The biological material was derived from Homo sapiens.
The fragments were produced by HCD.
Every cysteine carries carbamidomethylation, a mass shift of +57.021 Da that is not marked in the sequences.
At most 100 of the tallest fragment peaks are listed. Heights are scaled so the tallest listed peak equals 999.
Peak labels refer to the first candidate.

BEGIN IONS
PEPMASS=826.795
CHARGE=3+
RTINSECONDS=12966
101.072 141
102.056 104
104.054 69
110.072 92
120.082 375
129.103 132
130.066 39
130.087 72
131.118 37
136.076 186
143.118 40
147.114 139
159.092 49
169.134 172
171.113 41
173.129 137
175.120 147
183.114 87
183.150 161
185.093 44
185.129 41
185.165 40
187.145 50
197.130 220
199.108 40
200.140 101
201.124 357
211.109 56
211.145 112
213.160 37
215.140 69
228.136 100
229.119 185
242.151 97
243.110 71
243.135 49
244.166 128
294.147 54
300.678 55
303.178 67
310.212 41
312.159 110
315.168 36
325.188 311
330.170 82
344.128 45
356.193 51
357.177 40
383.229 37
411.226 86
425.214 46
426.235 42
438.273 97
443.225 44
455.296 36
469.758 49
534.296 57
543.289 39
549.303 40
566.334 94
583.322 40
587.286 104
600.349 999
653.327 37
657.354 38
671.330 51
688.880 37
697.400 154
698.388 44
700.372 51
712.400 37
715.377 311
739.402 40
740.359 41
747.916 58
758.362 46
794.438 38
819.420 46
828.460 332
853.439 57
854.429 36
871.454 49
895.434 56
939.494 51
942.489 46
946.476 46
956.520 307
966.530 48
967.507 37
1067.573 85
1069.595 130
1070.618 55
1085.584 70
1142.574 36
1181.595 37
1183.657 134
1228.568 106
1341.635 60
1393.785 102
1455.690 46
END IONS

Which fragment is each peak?
* 175.12 = y1
* 303.18 = y2
* 600.35 = y5
* 300.68 = y5^2
* 715.38 = y6
* 828.46 = y7
* 956.52 = y8
* 1069.60 = y9
* 1183.66 = y10
* 1393.79 = y12
* 697.40 = y12^2
* 747.92 = y13^2
* 229.12 = b2
* 330.17 = b3
* 671.33 = b6
* 758.36 = b7
* 871.45 = b8
* 1085.58 = b10
* 583.32 = y5-NH3
* 939.49 = y8-NH3
* 469.76 = y8-H2O^2
* 688.88 = y12-NH3^2
* 739.40 = y13-NH3^2
* 211.11 = b2-H2O
* 312.16 = b3-H2O
* 411.23 = b4-H2O
* 653.33 = b6-H2O
* 740.36 = b7-H2O
* 853.44 = b8-H2O
* 854.43 = b8-NH3
* 966.53 = b9-H2O
* 967.51 = b9-NH3
* 1067.57 = b10-H2O
* 102.06 = a1
* 201.12 = a2
* 171.11 = internal TP-CO
* 183.15 = internal PL-CO
* 185.09 = internal PS
* 187.15 = internal LT-CO
* 197.13 = internal LT-H2O
* 199.11 = internal TP
* 200.14 = internal LN-CO
* 211.15 = internal PL
* 215.14 = internal LT
* 228.14 = internal LN
* 242.15 = internal LQ
* 243.11 = internal NQ
* 315.17 = internal TVN
* 325.19 = internal PLN
* 356.19 = internal NLQ
* 357.18 = internal QID
* 426.24 = internal TPLN
* 438.27 = internal PLNL
* 443.23 = internal TVNQ
* 566.33 = internal PLNLQ
* 101.07 = Imm-Q

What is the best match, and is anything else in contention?
1. EVTVNQSLLTPLNLQIDPSIQR [0.99]

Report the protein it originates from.
Keratin, type II cytoskeletal 5 (KRT5, P13647), residues 142 to 163.

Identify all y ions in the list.
y1, y2, y5, y6, y7, y8, y9, y10, y12 and y13.

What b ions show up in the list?
b2, b3, b6, b7, b8 and b10.

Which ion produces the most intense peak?
Peak m/z 600.349 -> y5: the last 5 residues (PSIQR), charge 1+.